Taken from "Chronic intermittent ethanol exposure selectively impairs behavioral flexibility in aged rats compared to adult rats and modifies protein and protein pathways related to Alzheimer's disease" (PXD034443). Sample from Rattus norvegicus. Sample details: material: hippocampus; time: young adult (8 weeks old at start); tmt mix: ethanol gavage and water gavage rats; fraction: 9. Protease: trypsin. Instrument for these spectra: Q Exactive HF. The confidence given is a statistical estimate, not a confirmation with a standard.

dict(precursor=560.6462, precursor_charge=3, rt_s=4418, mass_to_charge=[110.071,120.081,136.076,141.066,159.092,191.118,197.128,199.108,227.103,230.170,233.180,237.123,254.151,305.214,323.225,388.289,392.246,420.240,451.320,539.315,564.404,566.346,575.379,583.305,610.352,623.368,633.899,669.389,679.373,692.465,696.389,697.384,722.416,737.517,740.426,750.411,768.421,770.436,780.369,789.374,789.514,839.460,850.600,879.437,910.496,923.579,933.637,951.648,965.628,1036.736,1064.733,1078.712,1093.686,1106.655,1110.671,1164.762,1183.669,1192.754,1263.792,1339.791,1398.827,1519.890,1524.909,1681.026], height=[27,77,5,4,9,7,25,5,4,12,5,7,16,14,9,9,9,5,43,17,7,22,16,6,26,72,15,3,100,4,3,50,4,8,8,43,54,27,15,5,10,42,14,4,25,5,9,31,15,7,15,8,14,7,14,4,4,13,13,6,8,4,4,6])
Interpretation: (+304.21)-SFASAAAFGDK(+304.21) [99%]
Modified residues: a TMTpro tag on the N-terminus and a TMTpro tag on K11
Monoisotopic mass: 1678.9176 Da
Matched intensity: 59%
Backbone bonds with an ion: 10 of 10
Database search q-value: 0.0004
Protein: Kelch repeat and BTB (POZ) domain containing 2 (Predicted), isoform CRA_a (Kbtbd2, A6K117)
Protein's organism: Rattus norvegicus
Measured neutral mass: 1678.917 Da
Labelled peaks: 451.32 y1, 566.35 y2, 623.37 y3, 770.44 y4, 392.25 b1, 539.32 b2, 610.35 b3, 697.38 b4, 768.42 b5, 839.46 b6, 910.50 b7, 679.37 b4-H2O, 750.41 b5-H2O, 669.39 a4, 740.43 a5, 120.08 immonium F, 305.21 cleaved tag